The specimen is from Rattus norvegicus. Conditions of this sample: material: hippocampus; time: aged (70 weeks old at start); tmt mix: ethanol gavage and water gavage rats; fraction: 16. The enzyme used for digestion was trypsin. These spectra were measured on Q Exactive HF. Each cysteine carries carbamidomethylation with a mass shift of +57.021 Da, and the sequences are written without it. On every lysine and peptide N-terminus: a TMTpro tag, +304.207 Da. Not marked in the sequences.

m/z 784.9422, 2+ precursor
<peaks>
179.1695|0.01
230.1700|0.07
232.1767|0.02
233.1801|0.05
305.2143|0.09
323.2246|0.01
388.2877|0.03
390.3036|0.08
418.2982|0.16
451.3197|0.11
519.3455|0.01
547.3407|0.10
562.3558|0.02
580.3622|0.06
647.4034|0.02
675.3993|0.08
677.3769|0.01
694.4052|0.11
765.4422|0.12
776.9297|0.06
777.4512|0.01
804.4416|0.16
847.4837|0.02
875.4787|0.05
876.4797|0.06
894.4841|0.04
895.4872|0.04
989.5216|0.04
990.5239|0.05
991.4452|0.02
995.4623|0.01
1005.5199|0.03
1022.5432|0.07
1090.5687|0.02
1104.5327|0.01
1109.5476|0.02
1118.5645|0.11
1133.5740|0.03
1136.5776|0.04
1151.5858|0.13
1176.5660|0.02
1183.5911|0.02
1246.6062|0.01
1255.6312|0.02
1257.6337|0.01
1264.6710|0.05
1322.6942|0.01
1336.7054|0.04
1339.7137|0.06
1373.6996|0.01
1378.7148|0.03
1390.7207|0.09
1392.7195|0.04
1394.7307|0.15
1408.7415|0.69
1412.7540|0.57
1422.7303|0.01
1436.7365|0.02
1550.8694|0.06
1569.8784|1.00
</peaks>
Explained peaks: 451.32 y1+ +K; 580.36 y2+ +E; 694.41 y3+ +N; 765.44 y4+ +A; 894.48 y5+ +E; 1022.54 y6+ +Q; 1151.59 y7+ +E; 418.30 b1+ +I; 547.34 b2+ +E; 675.40 b3+ +Q; 804.44 b4+ +E; 875.48 b5+ +A; 989.52 b6+ +N; 1118.56 b7+ +E; 562.36 y2-H2O+; 677.38 y3-NH3+; 876.48 y5-H2O+; 1005.52 y6-NH3+; 1133.57 y7-H2O+; 390.30 a1+; 519.35 a2+; 647.40 a3+; 847.48 a5+; 1090.57 a7+; 305.21 cleaved tag; 895.49 y5+ isotope
Call: IEQEANEK (99%)
PTMs: only the fixed ones
Chemical formula: C55[13C]14H115N13[15N]4O23
Calculated mass: 1567.8703 Da
Mass error: -0.3 ppm
Intensity explained: 35%
Backbone bonds with an ion: 7 of 7
Order not fixed by the main ion series: none